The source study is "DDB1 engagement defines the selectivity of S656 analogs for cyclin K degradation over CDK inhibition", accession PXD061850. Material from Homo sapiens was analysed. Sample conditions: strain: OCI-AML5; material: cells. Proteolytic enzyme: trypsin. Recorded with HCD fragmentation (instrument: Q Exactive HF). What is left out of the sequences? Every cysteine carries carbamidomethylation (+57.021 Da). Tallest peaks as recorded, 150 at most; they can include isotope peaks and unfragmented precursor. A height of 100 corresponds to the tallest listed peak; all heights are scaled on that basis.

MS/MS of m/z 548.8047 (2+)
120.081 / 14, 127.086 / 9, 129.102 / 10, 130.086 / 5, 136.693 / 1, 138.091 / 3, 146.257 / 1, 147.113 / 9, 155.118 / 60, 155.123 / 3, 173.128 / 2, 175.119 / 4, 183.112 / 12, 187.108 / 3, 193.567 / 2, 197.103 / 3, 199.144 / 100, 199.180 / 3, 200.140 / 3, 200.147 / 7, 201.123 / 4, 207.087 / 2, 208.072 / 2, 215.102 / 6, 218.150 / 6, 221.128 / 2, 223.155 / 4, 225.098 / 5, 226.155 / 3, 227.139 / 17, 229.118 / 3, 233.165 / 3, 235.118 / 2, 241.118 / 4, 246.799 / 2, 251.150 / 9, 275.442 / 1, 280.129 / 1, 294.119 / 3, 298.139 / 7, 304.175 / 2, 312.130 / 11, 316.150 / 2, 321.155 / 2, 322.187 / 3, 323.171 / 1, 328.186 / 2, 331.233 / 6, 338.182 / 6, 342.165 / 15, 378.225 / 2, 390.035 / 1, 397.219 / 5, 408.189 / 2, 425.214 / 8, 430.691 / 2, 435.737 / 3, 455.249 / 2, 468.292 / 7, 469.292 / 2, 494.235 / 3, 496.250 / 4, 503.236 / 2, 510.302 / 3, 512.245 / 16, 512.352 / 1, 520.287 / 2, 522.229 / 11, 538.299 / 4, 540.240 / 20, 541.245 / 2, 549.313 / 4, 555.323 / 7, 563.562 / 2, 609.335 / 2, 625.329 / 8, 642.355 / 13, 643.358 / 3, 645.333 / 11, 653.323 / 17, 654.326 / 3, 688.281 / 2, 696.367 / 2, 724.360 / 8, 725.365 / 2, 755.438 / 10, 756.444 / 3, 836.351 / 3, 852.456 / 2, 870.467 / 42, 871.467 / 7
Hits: {"[+26.0157]-TVDLSSHLAK": "80%", "none of these": "20%"}
Assigned peaks:
* 147.113 = y1 +K
* 218.150 = y2 +A
* 331.233 = y3 +L
* 468.292 = y4 +H
* 555.323 = y5 +S
* 642.355 = y6 +S
* 755.438 = y7 +L
* 378.225 = y7 2+
* 870.467 = y8 +D
* 435.737 = y8 2+
* 227.139 = b2 +[+26.0157]-TV
* 342.165 = b3 +D
* 455.249 = b4 +L
* 129.102 = y1-H2O
* 130.086 = y1-NH3
* 200.140 = y2-H2O
* 201.123 = y2-NH3
* 538.299 = y5-NH3
* 625.329 = y6-NH3
* 852.456 = y8-H2O
* 199.144 = a2
* 187.108 = int VD-CO
* 197.103 = int SH-CO
* 207.087 = int SH-H2O
* 215.102 = int VD
* 223.155 = int HL-CO
* 225.098 = int SH
* 229.118 = int DL
* 251.150 = int HL
* 294.119 = int SSH-H2O
* 298.139 = int DLS-H2O
* 312.130 = int SSH
* 316.150 = int DLS
* 322.187 = int HLA
* 328.186 = int VDL
* 338.182 = int SHL
* 425.214 = int LSSH
* 200.147 = a2 isotope
* 469.292 = y4 isotope
* 643.358 = y6 isotope
* 756.444 = y7 isotope
* 871.467 = y8 isotope